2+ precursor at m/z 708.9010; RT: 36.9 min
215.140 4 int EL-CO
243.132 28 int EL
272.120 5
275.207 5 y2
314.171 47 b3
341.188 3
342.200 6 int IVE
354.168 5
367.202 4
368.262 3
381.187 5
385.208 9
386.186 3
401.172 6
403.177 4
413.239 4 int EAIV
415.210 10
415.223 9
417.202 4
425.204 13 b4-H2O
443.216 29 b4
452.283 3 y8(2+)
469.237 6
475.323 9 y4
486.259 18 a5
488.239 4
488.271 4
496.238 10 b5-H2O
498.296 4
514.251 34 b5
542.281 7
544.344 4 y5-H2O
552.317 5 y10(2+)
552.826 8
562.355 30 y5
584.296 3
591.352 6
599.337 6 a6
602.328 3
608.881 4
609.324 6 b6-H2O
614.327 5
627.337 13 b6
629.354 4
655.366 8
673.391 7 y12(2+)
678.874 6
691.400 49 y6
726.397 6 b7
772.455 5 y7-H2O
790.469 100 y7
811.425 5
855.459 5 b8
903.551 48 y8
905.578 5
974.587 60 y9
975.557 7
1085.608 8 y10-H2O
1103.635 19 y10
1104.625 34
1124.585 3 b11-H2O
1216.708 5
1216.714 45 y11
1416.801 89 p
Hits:
* AELEAIVESSLKK	almost certain, 99%
Formula: C62H109N15O22
Explained intensity: 78%
Cleavages seen: 10 of 12
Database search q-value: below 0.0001
From protein: Phosphate import ATP-binding protein PstB (pstB, B8GYG4)
Location: 141-153
Protein's organism: Caulobacter vibrioides
Order not fixed by the main ion series: S10-L11

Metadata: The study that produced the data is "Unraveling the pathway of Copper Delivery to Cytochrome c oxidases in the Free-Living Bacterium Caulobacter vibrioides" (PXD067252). Origin (species): Caulobacter vibrioides NA1000. Recorded for this sample: strain: NA1000; material: whole cells. The proteins had been digested by trypsin. Measured on timsTOF Pro.